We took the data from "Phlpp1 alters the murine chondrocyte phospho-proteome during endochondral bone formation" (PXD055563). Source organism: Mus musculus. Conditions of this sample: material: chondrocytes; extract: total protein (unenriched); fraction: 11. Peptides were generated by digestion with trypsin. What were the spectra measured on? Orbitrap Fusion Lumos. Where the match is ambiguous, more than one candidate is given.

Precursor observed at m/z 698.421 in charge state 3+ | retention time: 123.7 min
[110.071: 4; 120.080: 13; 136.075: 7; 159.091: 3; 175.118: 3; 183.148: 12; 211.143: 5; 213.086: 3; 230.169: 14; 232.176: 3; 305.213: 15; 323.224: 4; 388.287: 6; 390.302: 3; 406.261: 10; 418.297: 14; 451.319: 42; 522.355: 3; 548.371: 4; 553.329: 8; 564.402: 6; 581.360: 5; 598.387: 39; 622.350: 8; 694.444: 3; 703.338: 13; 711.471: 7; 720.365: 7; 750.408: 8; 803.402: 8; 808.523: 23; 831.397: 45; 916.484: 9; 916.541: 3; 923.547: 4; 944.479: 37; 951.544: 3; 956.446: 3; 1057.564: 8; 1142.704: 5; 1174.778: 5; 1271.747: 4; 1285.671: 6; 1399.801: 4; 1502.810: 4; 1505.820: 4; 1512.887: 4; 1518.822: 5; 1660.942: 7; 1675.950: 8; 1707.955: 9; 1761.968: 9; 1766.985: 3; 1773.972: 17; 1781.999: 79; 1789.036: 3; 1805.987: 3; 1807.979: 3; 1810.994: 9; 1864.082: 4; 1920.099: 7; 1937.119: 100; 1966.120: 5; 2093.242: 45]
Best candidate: not identified